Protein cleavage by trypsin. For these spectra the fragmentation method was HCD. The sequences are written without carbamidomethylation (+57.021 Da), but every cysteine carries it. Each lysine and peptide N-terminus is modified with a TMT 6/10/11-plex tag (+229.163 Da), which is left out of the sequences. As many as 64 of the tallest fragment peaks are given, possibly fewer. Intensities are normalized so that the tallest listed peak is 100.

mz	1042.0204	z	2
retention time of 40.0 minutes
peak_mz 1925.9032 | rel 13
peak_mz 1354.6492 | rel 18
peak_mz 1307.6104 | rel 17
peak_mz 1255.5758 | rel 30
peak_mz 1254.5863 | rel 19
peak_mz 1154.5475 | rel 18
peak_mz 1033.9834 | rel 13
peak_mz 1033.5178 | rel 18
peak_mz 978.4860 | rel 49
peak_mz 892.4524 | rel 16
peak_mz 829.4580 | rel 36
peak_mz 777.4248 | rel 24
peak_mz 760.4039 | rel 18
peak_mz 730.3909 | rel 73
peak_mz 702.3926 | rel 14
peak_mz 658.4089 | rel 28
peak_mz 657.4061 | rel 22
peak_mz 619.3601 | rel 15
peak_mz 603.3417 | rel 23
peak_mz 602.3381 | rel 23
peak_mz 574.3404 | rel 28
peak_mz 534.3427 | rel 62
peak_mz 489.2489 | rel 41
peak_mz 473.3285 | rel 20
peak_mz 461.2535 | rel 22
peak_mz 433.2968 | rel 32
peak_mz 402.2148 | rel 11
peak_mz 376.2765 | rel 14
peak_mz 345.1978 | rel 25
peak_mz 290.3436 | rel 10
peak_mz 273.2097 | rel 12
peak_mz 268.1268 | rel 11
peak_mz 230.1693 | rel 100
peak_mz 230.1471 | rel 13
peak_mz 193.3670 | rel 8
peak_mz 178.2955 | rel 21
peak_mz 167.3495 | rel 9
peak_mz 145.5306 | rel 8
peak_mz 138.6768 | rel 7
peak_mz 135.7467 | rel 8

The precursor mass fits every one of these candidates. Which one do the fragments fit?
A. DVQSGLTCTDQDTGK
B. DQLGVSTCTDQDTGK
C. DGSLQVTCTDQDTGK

C - DGSLQVTCTDQDTGK. b and y ions that find a matching peak: 8 for A, 8 for B and 12 for C.

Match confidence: firm
Ion assignments:
- whole tag, 230.17
- b5, 730.39
- y3, 534.34
- b3, 489.25
- b6, 829.46
- y2, 433.30
- a4, 574.34
- b1, 345.20
- y5, 777.42
- b4, 602.34
- a3, 461.25
- y9, 1254.59
- y5-17, 760.40
- prec-17(2+), 1033.52
- y6, 892.45
- y1, 376.28
- a5, 702.39
- b2, 402.21